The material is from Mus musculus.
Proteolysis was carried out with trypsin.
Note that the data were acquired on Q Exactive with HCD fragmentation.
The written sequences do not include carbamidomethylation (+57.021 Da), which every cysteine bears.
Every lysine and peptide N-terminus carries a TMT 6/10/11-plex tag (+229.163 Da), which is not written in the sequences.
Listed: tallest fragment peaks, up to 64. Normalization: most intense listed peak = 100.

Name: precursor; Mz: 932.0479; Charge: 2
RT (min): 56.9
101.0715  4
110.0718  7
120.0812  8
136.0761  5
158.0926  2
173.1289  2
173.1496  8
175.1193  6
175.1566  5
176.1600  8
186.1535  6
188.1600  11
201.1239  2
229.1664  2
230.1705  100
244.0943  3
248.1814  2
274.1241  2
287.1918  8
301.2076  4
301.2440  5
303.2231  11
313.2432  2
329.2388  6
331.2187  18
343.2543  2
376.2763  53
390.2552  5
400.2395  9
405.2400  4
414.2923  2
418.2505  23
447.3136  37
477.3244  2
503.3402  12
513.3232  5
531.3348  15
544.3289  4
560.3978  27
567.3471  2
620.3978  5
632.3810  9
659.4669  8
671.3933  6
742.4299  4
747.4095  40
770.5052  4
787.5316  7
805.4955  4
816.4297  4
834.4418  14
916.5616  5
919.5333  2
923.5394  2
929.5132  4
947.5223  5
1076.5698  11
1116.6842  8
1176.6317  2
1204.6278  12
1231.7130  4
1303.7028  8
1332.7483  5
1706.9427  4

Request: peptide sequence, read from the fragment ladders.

The precursor is at m/z 932.0479, its charge is 2+, and its neutral mass is 1862.081 Da.

y series, C-terminal end first, starting from the mass of water plus a proton (19.018):
y1 376.2763: +357.2585 = K(+229.16)
y2 447.3136: +71.0373 = A
y3 560.3978: +113.0842 = L/I
y4 659.4669: +99.0691 = V
y5 787.5316: +128.0647 = Q
y6 916.5616: +129.0300 = E
y8 1116.6842: +200.1226 = maybe L/I + S, or T + V; order not shown
y9 1231.7130: +115.0288 = D
y10 1332.7483: +101.0353 = T
Final y -> MH+: 530.34 = an open gap

b series (read from the N-terminus; start 1.007, a proton):
b1 331.2187: +330.2114 = T with the terminal +229.16
b2 418.2505: +87.0318 = S
b3 531.3348: +113.0843 = L/I
b4 632.3810: +101.0462 = T
b5 747.4095: +115.0285 = D
b6 834.4418: +87.0323 = S
b7 947.5223: +113.0805 = L/I
b8 1076.5698: +129.0475 = E
b9 1204.6278: +128.0580 = Q
b10 1303.7028: +99.0750 = V
Last b ion to whole peptide (MH+, less water): 541.38 = an open gap

The match is the peptide TSITDSLEQVLAK. Its calculated mass is 1862.077 Da. The steps do not tell L from I, so the letters chosen there are not shown by the ladders.

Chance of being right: 0.99
Explained peaks: 376.2763 [y1], 447.3136 [y2], 560.3978 [y3], 659.4669 [y4], 787.5316 [y5], 916.5616 [y6], 1116.6842 [y8], 1231.7130 [y9], 1332.7483 [y10], 331.2187 [b1], 418.2505 [b2], 531.3348 [b3], 632.3810 [b4], 747.4095 [b5], 834.4418 [b6], 947.5223 [b7], 1076.5698 [b8], 1204.6278 [b9], 1303.7028 [b10], 770.5052 [y5-NH3], 400.2395 [b2-H2O], 513.3232 [b3-H2O], 816.4297 [b6-H2O], 929.5132 [b7-H2O], 303.2231 [a1], 390.2552 [a2], 503.3402 [a3], 919.5333 [a7], 1176.6317 [a9], 923.5394 [precursor-NH3^2], 173.1289 [internal SI-CO], 201.1239 [internal SI], 101.0715 [imm Q], 230.1705 [whole tag]